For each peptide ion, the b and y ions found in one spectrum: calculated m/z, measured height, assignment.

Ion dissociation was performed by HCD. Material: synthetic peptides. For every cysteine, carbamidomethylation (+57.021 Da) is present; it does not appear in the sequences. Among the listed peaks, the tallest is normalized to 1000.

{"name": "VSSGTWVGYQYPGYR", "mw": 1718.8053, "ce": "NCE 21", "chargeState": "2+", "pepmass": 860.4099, "mz": [175.1190, 187.1077, 331.1612, 338.1823, 395.2037, 432.2089, 492.2565, 618.2882, 644.8091, 655.3198, 695.3329, 717.3566, 723.8437, 767.3597, 774.3781, 783.3784, 810.8757, 937.4414, 946.4418, 1003.4632, 1065.5000, 1102.5316, 1228.5634, 1288.6110, 1389.6586, 1446.6801, 1533.7122, 1545.7009], "abundance": [40, 20, 20, 10, 30, 70, 560, 230, 40, 270, 20, 280, 30, 140, 50, 190, 60, 50, 140, 1000, 70, 370, 130, 170, 20, 20, 20, 10], "annotation": ["y1", "b2", "b4", "y2", "y3", "b5", "y4", "b6", "y10²⁺", "y5", "y11²⁺", "b7", "y12²⁺", "y13²⁺", "b8", "y6", "y14²⁺", "b9", "y7", "y8", "b10", "y9", "b11", "y10", "y11", "y12", "y13", "b14"]}

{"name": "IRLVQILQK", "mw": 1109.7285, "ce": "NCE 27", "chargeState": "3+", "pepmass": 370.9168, "mz": [147.1128, 192.1419, 194.6314, 241.6761, 251.1734, 270.1924, 275.1714, 305.7054, 383.2765, 388.2554, 482.3449, 501.3395, 610.4035, 629.3981, 723.4875], "abundance": [170, 30, 40, 30, 30, 290, 300, 140, 650, 700, 1000, 630, 720, 140, 130], "annotation": ["y1", "b3²⁺", "y3²⁺", "b4²⁺", "y4²⁺", "b2", "y2", "b5²⁺", "b3", "y3", "b4", "y4", "b5", "y5", "b6"]}

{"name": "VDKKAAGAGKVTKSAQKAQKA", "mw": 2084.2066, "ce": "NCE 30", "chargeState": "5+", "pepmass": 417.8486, "mz": [209.1264, 215.1026, 218.1499, 273.1739, 309.5188, 337.2032, 343.1976, 346.2085, 354.2085, 387.2313, 416.2378, 417.2456, 429.9296, 448.9368, 463.7745, 471.2926, 472.6158, 480.2853, 491.6230, 513.3087, 514.2984, 515.3020, 530.8091, 538.9810, 542.3297, 545.3406, 563.8326, 580.3433, 581.6794, 613.3668, 644.3908, 672.9016, 673.3992, 736.9308, 744.4363, 772.4493, 798.4468, 807.9680, 831.4683], "abundance": [140, 270, 1000, 100, 80, 130, 140, 310, 150, 100, 460, 750, 110, 190, 350, 340, 210, 660, 690, 350, 640, 640, 420, 310, 320, 490, 180, 550, 290, 230, 160, 230, 270, 190, 140, 170, 180, 150, 290], "annotation": ["y4²⁺", "b2", "y2", "y5²⁺", "b10³⁺", "y6²⁺", "b3", "y3", "y10³⁺", "y11³⁺", "y8²⁺", "y4", "y12³⁺", "y13³⁺", "b10²⁺", "b4", "y14³⁺", "y9²⁺", "y15³⁺", "b11²⁺", "b16³⁺", "y16³⁺", "y10²⁺", "y17³⁺", "b5", "y5", "b12²⁺", "y11²⁺", "y18³⁺", "b6", "y12²⁺", "y13²⁺", "y6", "y15²⁺", "y7", "y16²⁺", "b9", "y17²⁺", "y8"]}

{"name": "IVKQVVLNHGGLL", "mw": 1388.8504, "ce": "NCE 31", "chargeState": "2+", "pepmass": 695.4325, "mz": [213.1598, 245.1860, 341.2547, 469.3133, 496.2878, 516.3217, 544.8324, 568.3817, 573.3431, 589.3562, 610.3307, 629.8851, 638.8904, 667.4501, 723.4148, 780.5342, 822.4832, 921.5516, 1049.6102, 1177.7052], "abundance": [200, 30, 100, 340, 310, 80, 50, 210, 240, 1000, 280, 210, 240, 120, 390, 60, 560, 510, 390, 310], "annotation": ["b2", "y2", "b3", "b4", "y5", "b9²⁺", "b10²⁺", "b5", "b11²⁺", "y11²⁺", "y6", "b12²⁺", "y12²⁺", "b6", "y7", "b7", "y8", "y9", "y10", "y11"]}